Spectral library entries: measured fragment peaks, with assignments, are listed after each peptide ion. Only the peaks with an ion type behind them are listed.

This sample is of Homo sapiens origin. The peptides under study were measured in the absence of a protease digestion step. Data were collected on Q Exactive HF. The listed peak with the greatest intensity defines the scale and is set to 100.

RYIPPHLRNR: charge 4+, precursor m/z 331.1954
445.259  57 <y(3)>
436.747  15 <y(7)-NH3²⁺>
433.257  43 <b(3)>
405.261  34 <a(3)>
396.733  100 <y(6)²⁺>
388.221  16 <y(6)-NH3²⁺>
348.205  28 <y(5)²⁺>
339.693  16 <y(5)-NH3²⁺>
320.171  62 <b(2)>
297.175  14 <y(7)³⁺>
292.175  32 <a(2)>
175.118  15 <y(1)>
157.108  10 <y(1)-H2O>
136.076  29 <immonium Y>
112.087  18 <immonium R-NH3>
110.072  50 <immonium H>
Estimated confidence: confident, 99%